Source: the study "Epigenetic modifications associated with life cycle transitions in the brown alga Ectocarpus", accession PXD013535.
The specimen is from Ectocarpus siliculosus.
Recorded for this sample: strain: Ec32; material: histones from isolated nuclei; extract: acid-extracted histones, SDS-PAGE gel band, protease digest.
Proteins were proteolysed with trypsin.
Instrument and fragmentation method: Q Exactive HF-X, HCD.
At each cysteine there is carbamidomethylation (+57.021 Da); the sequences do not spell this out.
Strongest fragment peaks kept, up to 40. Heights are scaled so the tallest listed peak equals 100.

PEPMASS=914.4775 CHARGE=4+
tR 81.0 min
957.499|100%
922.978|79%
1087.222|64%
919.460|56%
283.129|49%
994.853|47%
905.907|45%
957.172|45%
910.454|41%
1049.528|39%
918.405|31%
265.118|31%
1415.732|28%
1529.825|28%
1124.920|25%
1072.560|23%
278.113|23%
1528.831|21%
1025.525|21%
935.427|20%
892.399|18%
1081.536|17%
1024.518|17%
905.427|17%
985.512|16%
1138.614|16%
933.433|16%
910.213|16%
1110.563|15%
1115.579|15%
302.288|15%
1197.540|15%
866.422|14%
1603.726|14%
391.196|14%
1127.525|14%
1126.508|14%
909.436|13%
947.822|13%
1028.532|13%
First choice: LFVRPENSESSQTQKIPLSTVYHNLIYNLYT
Estimated confidence: 90%
Formula: C166H256N42O51; Monoisotopic mass: 3653.8730 Da; Intensity explained: 52%; Bonds covered: 8 of 30; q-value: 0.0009; Taxon: Ectocarpus siliculosus; Precursor neutral mass: 3653.881 Da; Residues whose order the peaks leave open: L1-E9, S10-K15, P17-N24, Y27-N28, Y30-T31
Peak assignments: 265.12 y2-H2O, 278.11 int(YN), 283.13 y2, 391.20 int(IYN), 866.42 b15++, 910.21 prec-NH3++++, 919.46 b24+++, 922.98 b16++, 957.17 b25+++, 957.50 b25+++ isotope, 994.85 b26+++, 1072.56 b9, 1087.22 b28+++, 1124.92 b29+++